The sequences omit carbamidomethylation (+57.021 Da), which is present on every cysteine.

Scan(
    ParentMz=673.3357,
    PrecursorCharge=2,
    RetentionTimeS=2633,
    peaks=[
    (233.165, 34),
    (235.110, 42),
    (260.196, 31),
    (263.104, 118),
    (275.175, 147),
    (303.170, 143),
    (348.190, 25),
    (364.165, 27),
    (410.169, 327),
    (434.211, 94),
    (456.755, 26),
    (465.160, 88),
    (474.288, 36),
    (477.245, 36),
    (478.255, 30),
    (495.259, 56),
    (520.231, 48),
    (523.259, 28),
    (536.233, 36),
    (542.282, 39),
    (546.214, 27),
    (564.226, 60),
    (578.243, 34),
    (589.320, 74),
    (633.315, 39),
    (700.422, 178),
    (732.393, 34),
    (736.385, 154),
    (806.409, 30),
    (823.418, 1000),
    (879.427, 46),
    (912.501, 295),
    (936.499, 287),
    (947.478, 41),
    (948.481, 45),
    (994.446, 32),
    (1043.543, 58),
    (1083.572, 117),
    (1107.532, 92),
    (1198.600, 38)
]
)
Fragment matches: 260.196 [y2 +IK], 474.288 [y4 +DV], 589.320 [y5 +D], 736.385 [y6 +F], 823.418 [y7 +S], 936.499 [y8 +I], 1083.572 [y9 +F], 542.282 [y9²⁺], 1198.600 [y10 +D], 263.104 [b2 +FD], 410.169 [b3 +F], 523.259 [b4 +I], 235.110 [a2], 495.259 [a4], 348.190 [internal-FIS], 465.160 [internal-SFDD]
Call: FDFISFDDVIK (50%) or FDFISFDDVLK (50%)
These differ only by I and L, which have the same mass.

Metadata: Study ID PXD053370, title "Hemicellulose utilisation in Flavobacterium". The analysed material came from Flavobacterium sp. F52. Conditions of this sample: strain: DSM2064 (UW101); material: whole cells; medium: minimal A medium with xyloglucan. Protein digestion was performed with trypsin. Run on Orbitrap Fusion.